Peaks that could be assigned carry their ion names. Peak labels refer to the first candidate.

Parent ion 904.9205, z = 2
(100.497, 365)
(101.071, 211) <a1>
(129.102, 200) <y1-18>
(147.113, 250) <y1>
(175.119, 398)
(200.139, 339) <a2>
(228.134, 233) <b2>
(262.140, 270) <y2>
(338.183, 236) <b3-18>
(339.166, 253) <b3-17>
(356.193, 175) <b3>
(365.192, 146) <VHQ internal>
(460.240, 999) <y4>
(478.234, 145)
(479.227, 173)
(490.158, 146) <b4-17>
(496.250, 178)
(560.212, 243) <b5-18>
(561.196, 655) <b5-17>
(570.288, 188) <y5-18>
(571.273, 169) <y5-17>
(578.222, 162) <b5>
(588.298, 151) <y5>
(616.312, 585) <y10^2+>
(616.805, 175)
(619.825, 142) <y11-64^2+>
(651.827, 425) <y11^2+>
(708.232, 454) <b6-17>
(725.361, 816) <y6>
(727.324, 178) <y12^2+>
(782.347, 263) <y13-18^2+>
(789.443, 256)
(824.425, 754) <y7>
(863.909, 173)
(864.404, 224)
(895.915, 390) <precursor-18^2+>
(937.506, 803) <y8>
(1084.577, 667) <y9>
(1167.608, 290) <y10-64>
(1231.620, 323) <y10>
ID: QVQC(triox)AM(ox)FIVHQPTDK
Match confidence: 90%
Modifications: trioxidation on C4 and oxidation on M6
Chemical formula: C76H121N21O26S2
Theoretical neutral mass: 1807.8233 Da
Precursor mass error: +1.7 ppm
Explained intensity: 84%
Bond coverage: 12 of 14
Protein match: Ribulose bisphosphate carboxylase small subunit, chloroplastic (RBCS, A0A176WD83)
Location: 168-182
Taxon: Marchantia polymorpha
Order not fixed by the main ion series: Q1-V2, P12-T13

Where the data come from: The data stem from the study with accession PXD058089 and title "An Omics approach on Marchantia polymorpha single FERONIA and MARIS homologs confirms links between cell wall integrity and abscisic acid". The sample was sourced from Marchantia polymorpha. Sample details: run type: fraction series; material: thallus with rhizoids; pooled conditions: Tak-1, Tak-2, Mpfer-1, Mpmri-1; extract: strong cation exchange fractionation; fraction: SCX fraction 5. The protease here was trypsin. The instrument was Q Exactive Plus, and the fragmentation method was HCD.